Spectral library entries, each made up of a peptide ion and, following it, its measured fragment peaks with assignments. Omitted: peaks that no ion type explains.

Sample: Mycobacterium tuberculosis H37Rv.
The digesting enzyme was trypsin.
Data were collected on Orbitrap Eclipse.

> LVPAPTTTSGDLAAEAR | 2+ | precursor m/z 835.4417
141.10	15	internal-PA-28
169.10	20	internal-PA
171.11	6	internal-PT-28
175.12	3	y1
181.10	2	internal-PT-18
185.17	16	a2
199.11	10	internal-PT
213.16	9	b2
246.16	12	y2
282.15	9	internal-PTT-18
300.16	3	internal-PTT
310.21	5	b3
367.20	3	internal-PAPT
375.20	3	y3
381.25	2	b4
401.20	3	internal-PTTT
446.24	6	y4
468.25	2	internal-PAPTT
488.24	2	internal-PTTTS
517.28	7	y5
630.36	14	y6
636.32	9	y13-18^2+
645.32	100	y13^2+
680.84	12	y14^2+
720.36	5	y15-18^2+
729.37	35	y15^2+
729.87	41	y15^2+ isotope
745.38	4	y7
778.90	3	y16^2+
779.40	3	y16^2+ isotope
802.41	21	y8
889.44	30	y9
990.49	28	y10
1091.53	33	y11
1192.58	17	y12
1271.62	2	y13-18
1272.63	2	y13-18 isotope
1289.63	53	y13
1360.67	6	y14
1457.72	12	y15
Certainty: confident, 99%

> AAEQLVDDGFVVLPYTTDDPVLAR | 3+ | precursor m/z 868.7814
120.08	20	immonium F
136.08	14	immonium Y
175.12	21	y1
329.15	17	internal-AEQ
362.17	10	internal-PYT
400.18	13	b4
513.27	15	b5
555.36	84	y5
612.34	10	b6
615.31	10	y11-18^2+
624.32	11	y11^2+
670.39	14	y6
785.42	11	y7
886.46	15	y8
899.42	13	b9
987.51	27	y9
1046.48	24	b10
1145.54	15	b11
1150.57	16	y10
1247.63	100	y11
Certainty: confident, 99%

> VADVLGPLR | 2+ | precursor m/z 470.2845
143.12	38	a2
158.09	9	y1-17
171.11	22	b2
175.12	40	y1
258.15	15	a3
286.14	71	b3
357.21	21	a4
368.23	8	y3-17
385.21	7	b4
385.26	12	y3
399.22	9	internal-ADVL
425.25	15	y4-17
442.28	88	y4
538.33	7	y5-17
555.36	95	y5
654.43	42	y6
769.46	100	y7
Certainty: confident, 99%

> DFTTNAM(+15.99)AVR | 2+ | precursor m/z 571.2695
120.08	20	immonium F
175.12	55	y1
235.11	100	a2
263.10	20	b2
274.19	17	y2
345.23	9	y3
492.26	15	y4
499.30	18	y5-64
563.30	22	y5
613.34	27	y6-64
677.34	35	y6
778.39	33	y7
815.44	38	y8-64
879.44	38	y8
Certainty: confident, 99%

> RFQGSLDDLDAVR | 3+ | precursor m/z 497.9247
120.08	5	immonium F
158.09	4	y1-17
175.12	28	y1
201.12	14	internal-SL
203.07	4	internal-DD-28
216.62	4	b3^2+
229.12	10	internal-LD
231.06	4	internal-DD
257.16	7	y2-17
274.19	8	y2
279.64	7	b5-18^2+
304.18	13	b2
344.15	7	internal-LDD
345.23	57	y3
404.24	4	a3
432.24	19	b3
443.23	5	y4-17
460.25	100	y4
548.30	21	a5
558.28	31	b5-18
573.34	40	y5
576.29	66	b5
688.36	41	y6
785.38	8	y7-18
803.39	48	y7
901.42	6	b8-18
902.41	7	b8-17
916.47	5	y8
919.43	69	b8
Certainty: confident, 99%